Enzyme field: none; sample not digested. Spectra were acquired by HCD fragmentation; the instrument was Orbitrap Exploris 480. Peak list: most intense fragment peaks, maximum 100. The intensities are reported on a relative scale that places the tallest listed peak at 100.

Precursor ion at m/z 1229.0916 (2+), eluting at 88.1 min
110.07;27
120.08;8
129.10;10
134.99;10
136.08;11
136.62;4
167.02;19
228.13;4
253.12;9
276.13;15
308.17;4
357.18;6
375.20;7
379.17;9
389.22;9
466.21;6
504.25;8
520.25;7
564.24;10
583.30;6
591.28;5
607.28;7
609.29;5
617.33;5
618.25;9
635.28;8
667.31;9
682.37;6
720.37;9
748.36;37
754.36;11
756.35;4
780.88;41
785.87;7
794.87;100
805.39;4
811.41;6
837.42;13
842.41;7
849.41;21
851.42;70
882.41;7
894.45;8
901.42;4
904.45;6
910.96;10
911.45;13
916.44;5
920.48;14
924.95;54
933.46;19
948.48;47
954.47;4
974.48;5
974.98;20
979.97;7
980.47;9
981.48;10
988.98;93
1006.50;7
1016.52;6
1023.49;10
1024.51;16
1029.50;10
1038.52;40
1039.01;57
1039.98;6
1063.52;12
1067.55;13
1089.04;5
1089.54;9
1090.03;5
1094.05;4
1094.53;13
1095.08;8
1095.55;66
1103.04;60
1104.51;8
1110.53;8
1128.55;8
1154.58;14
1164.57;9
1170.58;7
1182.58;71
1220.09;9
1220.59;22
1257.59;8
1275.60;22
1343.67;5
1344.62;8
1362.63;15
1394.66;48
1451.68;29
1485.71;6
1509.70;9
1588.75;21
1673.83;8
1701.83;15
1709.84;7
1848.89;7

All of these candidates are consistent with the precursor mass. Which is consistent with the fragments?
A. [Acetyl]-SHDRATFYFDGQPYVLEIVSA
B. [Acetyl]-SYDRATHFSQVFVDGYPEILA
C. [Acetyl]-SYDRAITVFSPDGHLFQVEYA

Choice C ([Acetyl]-SYDRAITVFSPDGHLFQVEYA). The b and y ion matches total 3 for A, 3 for B and 27 for C.

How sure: near certain, 99%
Labelled peaks: 110.07 = imm. H, 120.08 = imm. F, 136.08 = imm. Y, 228.13 = internal QV, 253.12 = y(2), 276.13 = internal FQ, 308.17 = internal GHL, 357.18 = internal QVE, 375.20 = internal FQV, 389.22 = internal LFQ, 504.25 = internal FQVE, 520.25 = internal PDGHL, 564.24 = b(4), 591.28 = y(5)-18, 607.28 = a(5), 609.29 = y(5), 618.25 = b(5)-17, 635.28 = b(5), 720.37 = a(6), 748.36 = b(6), 756.35 = y(6), 785.87 = b(14)-18^2, 794.87 = b(14)^2, 842.41 = b(15)-18^2, 849.41 = b(7), 851.42 = b(15)^2, 916.44 = b(16)-17^2, 920.48 = a(8), 924.95 = b(16)^2, 948.48 = b(8), 979.97 = b(17)-18^2, 980.47 = b(17)-17^2, 988.98 = b(17)^2, 1006.50 = y(8), 1016.52 = y(18)-18^2, 1038.52 = b(18)^2, 1039.01 = b(18)^2 iso1, 1063.52 = y(9), 1067.55 = a(9), 1094.53 = b(19)-17^2, 1095.55 = b(9), 1103.04 = b(19)^2, 1154.58 = a(10), 1164.57 = y(20)^2, 1182.58 = b(10), 1220.09 = precursor-18^2, 1220.59 = precursor-17^2, 1257.59 = y(11)-18, 1275.60 = y(11), 1344.62 = y(12)-18, 1362.63 = y(12), 1394.66 = b(12), 1451.68 = b(13), 1509.70 = y(13), 1588.75 = b(14), 1673.83 = a(15), 1701.83 = b(15), 1848.89 = b(16)